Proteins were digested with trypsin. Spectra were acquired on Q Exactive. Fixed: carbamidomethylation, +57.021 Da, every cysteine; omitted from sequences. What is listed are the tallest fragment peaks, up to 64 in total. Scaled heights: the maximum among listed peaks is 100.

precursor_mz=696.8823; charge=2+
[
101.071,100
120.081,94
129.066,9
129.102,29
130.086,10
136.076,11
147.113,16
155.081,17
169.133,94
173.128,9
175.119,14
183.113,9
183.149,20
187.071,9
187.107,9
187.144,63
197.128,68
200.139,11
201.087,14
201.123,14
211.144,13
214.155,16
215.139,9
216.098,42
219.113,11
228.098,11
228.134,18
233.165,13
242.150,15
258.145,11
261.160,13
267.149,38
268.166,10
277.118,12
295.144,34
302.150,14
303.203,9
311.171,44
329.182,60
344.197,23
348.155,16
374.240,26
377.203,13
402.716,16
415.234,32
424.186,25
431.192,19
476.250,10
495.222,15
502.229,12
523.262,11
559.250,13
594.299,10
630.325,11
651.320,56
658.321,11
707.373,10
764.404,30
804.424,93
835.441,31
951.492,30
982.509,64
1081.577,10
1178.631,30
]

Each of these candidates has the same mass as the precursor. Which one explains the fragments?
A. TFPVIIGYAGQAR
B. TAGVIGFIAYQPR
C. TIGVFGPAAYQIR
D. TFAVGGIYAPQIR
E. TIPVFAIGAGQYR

E - TIPVFAIGAGQYR. Ion matches (b and y): 2 for A, 4 for B, 3 for C, 2 for D and 10 for E.

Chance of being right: 90%
Identified fragments: 175.119 y1+, 523.262 y4+, 594.299 y5+, 651.320 y6+, 764.404 y7+, 835.441 y8+, 982.509 y9+, 1081.577 y10+, 1178.631 y11+, 215.139 b2+, 197.128 b2-H2O+, 187.144 a2+, 242.150 internal AIG, 344.197 internal PVF, 415.234 internal PVFA, 101.071 Q immonium, 120.081 F immonium, 136.076 Y immonium